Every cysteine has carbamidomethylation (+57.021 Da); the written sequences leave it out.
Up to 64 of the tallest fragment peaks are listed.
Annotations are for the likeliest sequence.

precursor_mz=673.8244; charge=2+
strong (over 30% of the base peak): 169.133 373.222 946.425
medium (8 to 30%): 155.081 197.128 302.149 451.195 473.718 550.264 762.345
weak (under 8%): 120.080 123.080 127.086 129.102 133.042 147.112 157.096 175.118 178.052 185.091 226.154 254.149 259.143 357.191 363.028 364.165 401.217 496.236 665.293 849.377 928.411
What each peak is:
120.080,F immonium
127.086,int GP-CO
129.102,y_1-H2O
133.042,C(cam) immonium
147.112,y_1
155.081,int GP
157.096,int PS-CO
169.133,int PV-CO
185.091,int PS
197.128,int PV
254.149,int GPV
302.149,b_3
364.165,y_3
373.222,a_4
401.217,b_4
451.195,y_4
473.718,y_9++
496.236,int PSPDV
550.264,y_5
665.293,y_6
762.345,y_7
849.377,y_8
928.411,y_9-H2O
946.425,y_9
Peptide matches:
1. FGPVPSPDVSGCK [almost certain, 99%]
PTMs: only the fixed ones; Chemical formula: C59H91N15O19S; Intensity explained: 95%; Bond coverage: 9 of 12; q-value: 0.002; Protein match: Ectonucleotide pyrophosphatase/phosphodiesterase 3 (ENPP3, A0A8C6V7L7); Residues: 579-591; Residues whose order the peaks leave open: F1-P3, G11-C12

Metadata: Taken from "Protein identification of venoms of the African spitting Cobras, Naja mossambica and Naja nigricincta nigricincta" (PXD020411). The study covers Naja mossambica and Naja nigricincta nigricincta. Proteomic identification of the crude venoms of two southern African spitting cobras, Naja mossambica and Naja nigricincta nigricincta. Venoms were analysed after silver-stained or unstained SDS-PAGE with in-gel digestion, after acetonitrile precipitation with in-solution digestion, or without digestion; unstained gel samples were re-run with precursor exclusion lists to increase identifications. Conditions of this sample: material: venom; extract: unstained SDS-PAGE, in-gel trypsin digestion; method: DDA re-run with precursor exclusion list. enzyme=trypsin.